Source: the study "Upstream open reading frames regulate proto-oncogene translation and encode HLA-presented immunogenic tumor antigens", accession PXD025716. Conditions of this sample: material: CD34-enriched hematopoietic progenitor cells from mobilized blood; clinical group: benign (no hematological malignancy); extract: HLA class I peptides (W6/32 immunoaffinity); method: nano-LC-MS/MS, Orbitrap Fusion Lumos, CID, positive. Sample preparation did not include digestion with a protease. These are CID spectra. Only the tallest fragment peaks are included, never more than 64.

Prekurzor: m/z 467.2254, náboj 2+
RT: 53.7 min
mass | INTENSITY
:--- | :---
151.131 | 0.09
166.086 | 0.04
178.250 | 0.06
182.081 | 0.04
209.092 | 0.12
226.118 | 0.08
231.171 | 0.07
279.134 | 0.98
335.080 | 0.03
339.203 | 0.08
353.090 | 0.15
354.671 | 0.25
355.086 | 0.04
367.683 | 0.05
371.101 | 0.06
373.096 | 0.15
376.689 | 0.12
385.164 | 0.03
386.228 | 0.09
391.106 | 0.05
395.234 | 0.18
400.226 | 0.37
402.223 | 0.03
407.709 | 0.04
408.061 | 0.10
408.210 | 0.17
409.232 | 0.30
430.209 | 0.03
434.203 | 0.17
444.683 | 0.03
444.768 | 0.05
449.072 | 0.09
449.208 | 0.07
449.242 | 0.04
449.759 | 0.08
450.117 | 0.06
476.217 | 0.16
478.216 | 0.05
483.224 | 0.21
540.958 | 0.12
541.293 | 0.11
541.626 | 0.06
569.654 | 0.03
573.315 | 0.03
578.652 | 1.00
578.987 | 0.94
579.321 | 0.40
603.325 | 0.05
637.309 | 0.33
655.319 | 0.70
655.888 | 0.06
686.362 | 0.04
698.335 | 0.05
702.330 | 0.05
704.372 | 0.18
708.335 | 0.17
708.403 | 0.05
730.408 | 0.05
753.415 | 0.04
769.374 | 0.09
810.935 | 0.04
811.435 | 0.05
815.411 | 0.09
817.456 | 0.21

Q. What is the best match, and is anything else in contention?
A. QPPGAGFPY, high

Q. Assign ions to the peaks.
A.
182.081,y1
209.092,b2-NH3
226.118,b2
279.134,y2
430.209,PGAGF internal
434.203,b5-NH3
483.224,y4
637.309,b7-H2O
655.319,b7
708.335,y7

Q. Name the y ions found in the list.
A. y1, y2, y4 and y7.

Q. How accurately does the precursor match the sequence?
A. Calculated m/z 467.2269 implies an error of -3.2 ppm.